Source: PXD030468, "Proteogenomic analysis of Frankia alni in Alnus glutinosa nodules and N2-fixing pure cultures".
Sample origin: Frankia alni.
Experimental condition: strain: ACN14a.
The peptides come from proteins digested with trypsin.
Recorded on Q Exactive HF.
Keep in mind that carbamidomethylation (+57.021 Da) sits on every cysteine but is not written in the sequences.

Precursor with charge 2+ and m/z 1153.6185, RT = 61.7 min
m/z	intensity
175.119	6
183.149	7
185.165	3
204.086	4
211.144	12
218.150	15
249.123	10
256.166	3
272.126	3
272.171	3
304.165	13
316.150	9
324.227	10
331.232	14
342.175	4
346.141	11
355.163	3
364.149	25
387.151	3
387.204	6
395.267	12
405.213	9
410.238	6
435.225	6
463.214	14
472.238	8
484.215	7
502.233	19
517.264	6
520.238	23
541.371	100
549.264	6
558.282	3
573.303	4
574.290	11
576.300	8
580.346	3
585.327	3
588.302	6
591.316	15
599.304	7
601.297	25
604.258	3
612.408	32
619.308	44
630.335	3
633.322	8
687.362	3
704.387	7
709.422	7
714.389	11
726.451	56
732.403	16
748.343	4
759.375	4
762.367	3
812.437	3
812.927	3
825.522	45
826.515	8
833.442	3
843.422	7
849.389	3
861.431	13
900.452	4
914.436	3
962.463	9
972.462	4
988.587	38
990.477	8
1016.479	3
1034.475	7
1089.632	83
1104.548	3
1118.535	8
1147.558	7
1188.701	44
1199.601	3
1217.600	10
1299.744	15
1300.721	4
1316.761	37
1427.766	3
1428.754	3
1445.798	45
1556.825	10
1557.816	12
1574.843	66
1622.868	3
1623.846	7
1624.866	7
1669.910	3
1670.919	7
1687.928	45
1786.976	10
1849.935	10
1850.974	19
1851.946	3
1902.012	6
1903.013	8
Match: GVFTDVIEEQVTYVNAPLLAK (near certain, 99%)
Chemical formula: C106H168N24O33; Calculated monoisotopic mass: 2305.2206 Da; Error: +0.8 ppm; Explained intensity: 78%; Cleavages seen: 16 of 20; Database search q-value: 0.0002; Protein: D-3-phosphoglycerate dehydrogenase (serA, Q0RDI9)
Identified fragments: y2 at 218.150, y3 at 331.232, y5 at 541.371, y6 at 612.408, y7 at 726.451, y8 at 825.522, y9 at 988.587, y10 at 1089.632, y11 at 1188.701, y12 at 1316.761, y13 at 1445.798, y14 at 1574.843, y15 at 1687.928, y16 at 1786.976, y17 at 1902.012, b3 at 304.165, b4 at 405.213, b5 at 520.238, b6 at 619.308, b8 at 861.431, b9 at 990.477, b10 at 1118.535, b11 at 1217.600, y7-NH3 at 709.422, y12-NH3 at 1299.744, y14-H2O at 1556.825, y14-NH3 at 1557.816, y15-H2O at 1669.910, y15-NH3 at 1670.919, b4-H2O at 387.204, b5-H2O at 502.233, b6-H2O at 601.297, b7-H2O at 714.389, b8-H2O at 843.422, b9-H2O at 972.462, b11-H2O at 1199.601, a6 at 591.316, a8 at 833.442, PL-CO internal at 183.149, PL internal at 211.144, FT internal at 249.123, TDV internal at 316.150, PLL internal at 324.227, FTD-H2O internal at 346.141, FTD internal at 364.149, EEQ internal at 387.151, APLL internal at 395.267, y17 isotope at 1903.013